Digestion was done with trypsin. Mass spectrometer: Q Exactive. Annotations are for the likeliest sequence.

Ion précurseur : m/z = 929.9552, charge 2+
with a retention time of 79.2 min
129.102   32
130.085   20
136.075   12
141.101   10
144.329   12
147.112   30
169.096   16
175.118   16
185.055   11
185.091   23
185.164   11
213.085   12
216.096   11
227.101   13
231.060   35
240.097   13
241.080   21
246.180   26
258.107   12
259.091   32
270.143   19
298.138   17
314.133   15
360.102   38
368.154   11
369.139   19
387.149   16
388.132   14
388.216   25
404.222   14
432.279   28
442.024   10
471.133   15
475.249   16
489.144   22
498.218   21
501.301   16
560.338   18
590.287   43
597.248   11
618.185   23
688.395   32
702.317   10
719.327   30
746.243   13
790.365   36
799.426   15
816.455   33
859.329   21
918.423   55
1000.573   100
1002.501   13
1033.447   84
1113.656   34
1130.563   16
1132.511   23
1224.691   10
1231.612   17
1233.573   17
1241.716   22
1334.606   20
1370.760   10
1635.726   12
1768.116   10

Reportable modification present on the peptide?
No modifications to list.

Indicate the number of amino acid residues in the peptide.
Number of residues: 16.

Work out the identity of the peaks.
129.10 [y1-18]; 130.09 [y1-17]; 147.11 [y1]; 231.06 [b2]; 246.18 [y2]; 360.10 [b3]; 369.14 [int(EEQ-18)]; 387.15 [int(EEQ)]; 388.13 [int(EEE)]; 432.28 [y4]; 471.13 [b4-18]; 489.14 [b4]; 560.34 [y5]; 618.19 [b5]; 688.40 [y6]; 746.24 [b6]; 799.43 [y7-17]; 816.46 [y7]; 859.33 [b7]; 1000.57 [y9]; 1113.66 [y10]; 1224.69 [y11-17]; 1241.72 [y11]; 1370.76 [y12]

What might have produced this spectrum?
DDEEEQLALQQQSVVK (secure)

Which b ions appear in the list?
b2, b3, b4, b5, b6 and b7.